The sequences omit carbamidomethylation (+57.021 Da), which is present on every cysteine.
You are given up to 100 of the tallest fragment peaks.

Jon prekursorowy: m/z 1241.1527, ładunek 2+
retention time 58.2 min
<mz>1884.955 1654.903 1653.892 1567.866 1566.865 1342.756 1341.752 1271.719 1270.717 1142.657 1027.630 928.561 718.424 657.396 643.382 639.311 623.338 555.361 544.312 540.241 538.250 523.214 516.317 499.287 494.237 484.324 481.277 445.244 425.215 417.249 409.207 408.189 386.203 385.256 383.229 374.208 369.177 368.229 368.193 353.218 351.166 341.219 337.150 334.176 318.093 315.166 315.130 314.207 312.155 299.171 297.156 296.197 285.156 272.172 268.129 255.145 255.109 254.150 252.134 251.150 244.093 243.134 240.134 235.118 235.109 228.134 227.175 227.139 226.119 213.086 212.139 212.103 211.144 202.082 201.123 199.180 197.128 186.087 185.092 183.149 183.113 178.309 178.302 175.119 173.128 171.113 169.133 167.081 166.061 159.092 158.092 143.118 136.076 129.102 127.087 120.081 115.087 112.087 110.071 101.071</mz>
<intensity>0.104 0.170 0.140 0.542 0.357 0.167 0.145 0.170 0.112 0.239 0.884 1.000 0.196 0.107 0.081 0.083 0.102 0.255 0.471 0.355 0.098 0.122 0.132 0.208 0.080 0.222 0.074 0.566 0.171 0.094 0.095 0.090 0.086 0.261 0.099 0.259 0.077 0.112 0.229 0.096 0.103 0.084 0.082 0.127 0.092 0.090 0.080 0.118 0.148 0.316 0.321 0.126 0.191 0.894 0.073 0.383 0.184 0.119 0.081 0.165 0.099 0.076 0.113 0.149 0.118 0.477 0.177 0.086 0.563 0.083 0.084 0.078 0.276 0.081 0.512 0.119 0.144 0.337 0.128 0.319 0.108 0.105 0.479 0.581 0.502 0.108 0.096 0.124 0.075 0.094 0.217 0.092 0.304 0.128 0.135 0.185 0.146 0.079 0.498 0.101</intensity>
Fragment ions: Imm-Q 101.071 | Imm-R-NH3 112.087 | Imm-Y 136.076 | y1-NH3 158.092 | a2 173.128 | y1 175.119 | b2-H2O 183.113 | b2 201.123 | y2-NH3 255.145 | y2 272.172 | int NAV 285.156 | b3-H2O 296.197 | int PQA 297.156 | int INA 299.171 | int DVP 312.155 | b3 314.207 | int AQD 315.130 | int DDS 318.093 | int YAV 334.176 | int LIN 341.219 | y3-NH3 368.229 | int PIY 374.208 | y3 385.256 | int PQAQ 425.215 | int PIYA 445.244 | b5-H2O 481.277 | y4 484.324 | b5 499.287 | int PQAQD 540.241 | int PIYAV 544.312 | y5 555.361 | int PQAQDV 639.311 | int PIYAVI 657.396 | y6 718.424 | y8 928.561 | y9 1027.630 | y10 1142.657 | y11 1270.717 | y11 isotope 1271.719 | y12 1341.752 | y12 isotope 1342.756 | y14 1566.865 | y14 isotope 1567.866 | y15 1653.892 | y15 isotope 1654.903
Possible identities:
* SLINAVDDSPQAQDVPIYAVIPR (99%)
Modifications: none; Elemental formula: C110H177N29O36; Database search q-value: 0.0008; Protein match: Tyrosinase copper-binding domain-containing protein (O3P69_015072, A0AAW0T4A0); Termini: one end was not made by the enzyme

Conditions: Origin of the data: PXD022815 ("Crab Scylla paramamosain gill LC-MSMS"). Sampled organism(s): Scylla paramamosain. enzyme=trypsin. MS instrument: Orbitrap Fusion Lumos | fragmentation: HCD.